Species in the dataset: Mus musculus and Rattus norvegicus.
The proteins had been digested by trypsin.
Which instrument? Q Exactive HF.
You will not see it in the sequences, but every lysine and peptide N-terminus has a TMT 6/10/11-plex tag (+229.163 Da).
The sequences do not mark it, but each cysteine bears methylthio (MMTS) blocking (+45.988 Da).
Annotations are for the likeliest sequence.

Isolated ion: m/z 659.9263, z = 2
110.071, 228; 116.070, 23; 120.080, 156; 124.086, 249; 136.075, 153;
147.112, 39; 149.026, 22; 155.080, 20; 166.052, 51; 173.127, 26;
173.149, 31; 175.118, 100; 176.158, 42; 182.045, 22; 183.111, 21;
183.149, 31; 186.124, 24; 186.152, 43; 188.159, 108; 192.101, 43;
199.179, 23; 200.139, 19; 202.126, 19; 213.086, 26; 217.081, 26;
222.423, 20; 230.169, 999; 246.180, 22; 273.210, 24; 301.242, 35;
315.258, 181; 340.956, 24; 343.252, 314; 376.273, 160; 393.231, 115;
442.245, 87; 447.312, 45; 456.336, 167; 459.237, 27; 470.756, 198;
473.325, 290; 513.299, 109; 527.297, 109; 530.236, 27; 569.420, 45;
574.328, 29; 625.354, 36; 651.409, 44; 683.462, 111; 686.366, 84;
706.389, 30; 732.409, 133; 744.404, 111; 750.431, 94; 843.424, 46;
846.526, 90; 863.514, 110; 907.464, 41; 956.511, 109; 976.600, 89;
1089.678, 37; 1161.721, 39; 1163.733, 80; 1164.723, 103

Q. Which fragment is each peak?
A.
m/z 376.273: y1
m/z 473.325: y2
m/z 750.431: y4
m/z 863.514: y5
m/z 976.600: y6
m/z 343.252: b1
m/z 456.336: b2
m/z 569.420: b3
m/z 683.462: b4
m/z 846.526: b5
m/z 315.258: a1
m/z 651.409: precursor-NH3 2+
m/z 136.075: immonium Y
m/z 230.169: intact tag

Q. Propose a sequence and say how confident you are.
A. LILNYPK
How sure: 99%

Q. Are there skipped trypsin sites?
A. Count: 0.